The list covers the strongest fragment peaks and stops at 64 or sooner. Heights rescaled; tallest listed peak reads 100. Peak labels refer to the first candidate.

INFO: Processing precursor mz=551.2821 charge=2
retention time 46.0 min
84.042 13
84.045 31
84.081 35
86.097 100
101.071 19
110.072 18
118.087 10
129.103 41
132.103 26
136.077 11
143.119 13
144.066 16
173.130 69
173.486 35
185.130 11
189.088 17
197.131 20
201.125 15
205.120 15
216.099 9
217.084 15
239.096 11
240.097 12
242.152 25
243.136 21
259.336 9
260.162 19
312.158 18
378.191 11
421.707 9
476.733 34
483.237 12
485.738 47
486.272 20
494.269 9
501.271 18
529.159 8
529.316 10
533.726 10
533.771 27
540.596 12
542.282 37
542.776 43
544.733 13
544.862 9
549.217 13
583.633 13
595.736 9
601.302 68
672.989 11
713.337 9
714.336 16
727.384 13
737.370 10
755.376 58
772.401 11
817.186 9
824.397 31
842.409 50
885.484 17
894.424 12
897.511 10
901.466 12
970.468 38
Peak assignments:
Q-NH3 immonium 84.045
L/I immonium 86.097
Q immonium 101.071
y(1) 132.103
a(2) 189.088
SQ internal 216.099
b(2) 217.084
y(2)-H2O 242.152
y(2)-NH3 243.136
y(2) 260.162
b(3)-H2O 312.158
b(7)++ 378.191
b(8)++ 421.707
b(9)-H2O++ 476.733
b(9)++ 485.738
b(4) 486.272
y(5) 501.271
precursor-H2O++ 542.282
precursor-NH3++ 542.776
b(5) 601.302
a(7) 727.384
b(7)-H2O 737.370
b(7) 755.376
y(7) 772.401
b(8)-H2O 824.397
b(8) 842.409
y(8) 885.484
b(9) 970.468
Putative IDs:
1. DTLRDPGSQL (99%)
Mods: none | Molecular formula: C45H76N14O18 | Calculated mass: 1100.5462 Da | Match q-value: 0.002 | Protein match: Cation-independent mannose-6-phosphate receptor (IGF2R, P11717) | Protein positions: 216-225 | Organism: Homo sapiens | Measured neutral mass: 1100.550 Da

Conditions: The sample analysed here came from Homo sapiens. The sample: run type: fraction series; strain: SK-N-MC expressing HLA-A*02:01; material: cells; health: Ewing sarcoma; treatment: interferon gamma; dose: 100 IU/mL; time: 24 h; extract: HLA class I peptides (bb7.2 immunoprecipitation); fraction: 3. Sample preparation did not include digestion with a protease. Recorded with HCD fragmentation (instrument: Orbitrap Fusion).